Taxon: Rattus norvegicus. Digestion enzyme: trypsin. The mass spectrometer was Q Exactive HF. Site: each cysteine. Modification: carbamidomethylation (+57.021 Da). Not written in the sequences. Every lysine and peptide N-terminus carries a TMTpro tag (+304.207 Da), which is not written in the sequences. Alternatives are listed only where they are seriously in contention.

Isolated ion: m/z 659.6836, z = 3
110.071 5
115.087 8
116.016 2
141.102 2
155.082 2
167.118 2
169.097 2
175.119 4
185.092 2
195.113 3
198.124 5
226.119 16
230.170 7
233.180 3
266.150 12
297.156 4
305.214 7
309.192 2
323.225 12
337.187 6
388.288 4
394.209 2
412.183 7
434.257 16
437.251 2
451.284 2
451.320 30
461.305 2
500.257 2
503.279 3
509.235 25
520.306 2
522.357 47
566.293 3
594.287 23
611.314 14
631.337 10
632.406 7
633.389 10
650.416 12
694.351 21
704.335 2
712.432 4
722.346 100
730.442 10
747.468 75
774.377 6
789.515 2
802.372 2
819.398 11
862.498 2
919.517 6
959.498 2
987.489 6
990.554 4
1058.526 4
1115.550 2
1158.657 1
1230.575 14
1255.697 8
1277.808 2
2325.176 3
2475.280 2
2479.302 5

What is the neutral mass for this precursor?
A neutral mass of 1976.029 Da follows from (m/z − 1.00728) × 3.

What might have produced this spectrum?
1) ECQPPAAGDPQAK - 99%

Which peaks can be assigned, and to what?
141.102	internal PA-CO
167.118	internal PP-CO
169.097	internal PA
195.113	internal PP
198.124	internal QP-CO
226.119	internal QP
266.150	internal PPA
297.156	internal PQA
305.214	whole tag
337.187	internal PPAA
394.209	internal QPPA
412.183	internal DPQA
434.257	b_1
451.320	y_1
509.235	internal PPAAGD
522.357	y_2
566.293	a_2
594.287	b_2
632.406	y_3-H2O
633.389	y_3-NH3
650.416	y_3
694.351	a_3
704.335	b_3-H2O
722.346	b_3
730.442	y_4-NH3
747.468	y_4
802.372	b_4-NH3
819.398	b_4
862.498	y_5
919.517	y_6
959.498	a_6
987.489	b_6
990.554	y_7
1058.526	b_7
1115.550	b_8
1230.575	b_9
1255.697	y_10

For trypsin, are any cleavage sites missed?
None.

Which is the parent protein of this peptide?
TBC1 domain family member 9B (Tbc1d9b, F1LRL4), residues 1109 to 1121 (not unique: other genes encoding it, 1).

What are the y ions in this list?
y1, y2, y3, y4, y5, y6, y7 and y10.

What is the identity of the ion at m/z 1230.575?
Peak at m/z 1230.575, assigned b_9: the first 9 residues (ECQPPAAGD), charge 1+.